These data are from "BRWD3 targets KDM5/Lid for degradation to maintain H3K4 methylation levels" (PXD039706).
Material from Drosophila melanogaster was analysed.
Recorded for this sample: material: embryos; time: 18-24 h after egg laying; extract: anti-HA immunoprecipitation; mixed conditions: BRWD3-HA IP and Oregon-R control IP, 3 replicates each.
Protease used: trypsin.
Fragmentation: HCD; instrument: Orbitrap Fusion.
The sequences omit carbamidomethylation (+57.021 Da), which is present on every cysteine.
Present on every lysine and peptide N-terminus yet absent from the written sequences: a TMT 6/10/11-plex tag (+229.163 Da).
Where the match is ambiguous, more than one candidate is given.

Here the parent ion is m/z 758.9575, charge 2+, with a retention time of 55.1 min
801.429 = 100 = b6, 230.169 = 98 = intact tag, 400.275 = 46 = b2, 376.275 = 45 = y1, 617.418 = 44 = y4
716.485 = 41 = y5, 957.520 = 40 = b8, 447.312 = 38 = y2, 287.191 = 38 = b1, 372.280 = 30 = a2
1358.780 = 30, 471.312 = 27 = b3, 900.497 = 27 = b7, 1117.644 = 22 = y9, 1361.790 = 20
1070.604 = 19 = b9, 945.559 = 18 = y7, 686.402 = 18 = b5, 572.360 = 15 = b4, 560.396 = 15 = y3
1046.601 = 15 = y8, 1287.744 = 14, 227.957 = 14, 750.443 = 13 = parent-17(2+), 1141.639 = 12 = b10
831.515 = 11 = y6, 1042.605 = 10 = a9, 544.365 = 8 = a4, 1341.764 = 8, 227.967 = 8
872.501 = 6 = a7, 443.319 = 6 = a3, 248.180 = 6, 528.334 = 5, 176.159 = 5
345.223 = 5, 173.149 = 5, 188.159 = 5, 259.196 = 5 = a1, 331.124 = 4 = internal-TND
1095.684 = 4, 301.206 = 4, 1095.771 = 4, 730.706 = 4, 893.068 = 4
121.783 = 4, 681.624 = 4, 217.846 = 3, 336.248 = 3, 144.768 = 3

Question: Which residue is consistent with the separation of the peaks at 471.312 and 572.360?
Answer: The gap comes to 101.048. The residue that fits is threonine (T), residue mass 101.048.

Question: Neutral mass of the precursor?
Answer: Take the m/z, subtract 1.00728, multiply what remains by 2, and you get 1515.900 Da.

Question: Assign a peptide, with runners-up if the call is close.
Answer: GIATNDVGIAK
Confidence: firm, 99%
Could also be: nothing close